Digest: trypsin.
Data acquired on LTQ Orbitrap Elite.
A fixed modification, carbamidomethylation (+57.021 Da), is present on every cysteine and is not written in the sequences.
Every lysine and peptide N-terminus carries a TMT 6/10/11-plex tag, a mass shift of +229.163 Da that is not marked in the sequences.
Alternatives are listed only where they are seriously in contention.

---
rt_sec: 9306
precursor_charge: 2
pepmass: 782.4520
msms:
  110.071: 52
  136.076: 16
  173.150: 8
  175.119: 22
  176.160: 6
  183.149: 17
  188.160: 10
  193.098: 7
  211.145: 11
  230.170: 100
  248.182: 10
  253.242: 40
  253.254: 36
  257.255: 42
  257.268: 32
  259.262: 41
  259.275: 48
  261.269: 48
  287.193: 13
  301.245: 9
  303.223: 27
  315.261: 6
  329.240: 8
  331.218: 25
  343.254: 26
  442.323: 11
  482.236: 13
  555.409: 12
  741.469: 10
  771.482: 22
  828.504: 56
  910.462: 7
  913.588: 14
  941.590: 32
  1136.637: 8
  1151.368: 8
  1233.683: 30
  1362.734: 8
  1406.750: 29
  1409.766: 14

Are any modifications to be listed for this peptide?
No reportable modification.

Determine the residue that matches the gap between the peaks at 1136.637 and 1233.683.
The separation is 97.046, consistent with proline (P) at residue mass 97.053.

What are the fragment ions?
{"y(1) +R": 175.119, "y(4) +SGY": 482.236, "y(8)": 910.462, "y(10) +LL": 1136.637, "y(11) +P": 1233.683, "b(1) +T": 331.218, "b(5)": 741.469, "a(1)": 303.223, "imm Y": 136.076, "intact tag": 230.170}

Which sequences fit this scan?
TPLLSVLESGYR
Match probability: 99%

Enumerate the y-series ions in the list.
y1, y4, y8, y10 and y11.

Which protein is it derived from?
dolichyl-diphosphooligosaccharide--protein glycotransferase (MGAL_10B040928, A0A8B6GD52), residues 818 to 829.

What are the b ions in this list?
b1 and b5.